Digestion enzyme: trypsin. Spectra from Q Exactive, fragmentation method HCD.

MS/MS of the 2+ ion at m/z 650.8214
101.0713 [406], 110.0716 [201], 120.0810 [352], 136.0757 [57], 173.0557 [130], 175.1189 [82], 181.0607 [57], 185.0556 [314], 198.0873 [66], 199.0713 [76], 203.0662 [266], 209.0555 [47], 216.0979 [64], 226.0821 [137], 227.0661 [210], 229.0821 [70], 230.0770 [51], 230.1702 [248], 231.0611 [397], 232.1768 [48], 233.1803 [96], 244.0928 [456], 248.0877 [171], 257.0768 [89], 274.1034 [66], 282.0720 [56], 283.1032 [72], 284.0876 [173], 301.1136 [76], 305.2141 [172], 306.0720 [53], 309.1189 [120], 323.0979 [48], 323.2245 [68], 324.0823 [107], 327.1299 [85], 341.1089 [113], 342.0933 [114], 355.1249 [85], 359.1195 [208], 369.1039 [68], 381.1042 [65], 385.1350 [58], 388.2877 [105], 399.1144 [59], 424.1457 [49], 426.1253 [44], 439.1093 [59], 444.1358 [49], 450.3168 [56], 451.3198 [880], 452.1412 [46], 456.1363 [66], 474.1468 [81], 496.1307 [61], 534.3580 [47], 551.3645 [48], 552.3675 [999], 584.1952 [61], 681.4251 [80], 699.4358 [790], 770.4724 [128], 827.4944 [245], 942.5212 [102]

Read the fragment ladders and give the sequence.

In neutral form, the 2+ precursor at m/z 650.8214 has a mass of 1299.628 Da.

y ladder (C-terminus first), start = water + proton (19.018):
y1 451.3198: +432.3020 = K(+304.21)
y2 552.3675: +101.0477 = T
y3 699.4358: +147.0683 = F
y4 770.4724: +71.0366 = A
y5 827.4944: +57.0220 = G
y6 942.5212: +115.0268 = D
Taking the last y ion from MH+ leaves 358.11 = residues left unassigned

b series from the N-terminal end, starting value H+ (1.007):
b2 231.0611: +230.0538 = possibly D + D
b3 359.1195: +128.0584 = Q
b4 474.1468: +115.0273 = D

Reading, N- to C-terminus: [gap 230.0538]QDGAFTK[+304.2071] (unresolved stretches are given as masses).

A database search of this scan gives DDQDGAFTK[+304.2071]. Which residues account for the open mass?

Gap 230.0538 -> DD (230.054)
The peptide's calculated mass is 1299.627 Da.

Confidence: high
Annotated peaks:
m/z 101.07: immonium Q
m/z 120.08: immonium F
m/z 173.06: internal DG
m/z 203.07: a2
m/z 216.10: internal DQ-CO
m/z 231.06: b2
m/z 244.09: internal DQ
m/z 301.11: internal QDG
m/z 305.21: whole tag
m/z 341.11: b3-H2O
m/z 342.09: b3-NH3
m/z 359.12: b3
m/z 451.32: y1
m/z 456.14: b4-H2O
m/z 474.15: b4
m/z 534.36: y2-H2O
m/z 552.37: y2
m/z 584.20: b6-H2O
m/z 681.43: y3-H2O
m/z 699.44: y3
m/z 770.47: y4
m/z 827.49: y5
m/z 942.52: y6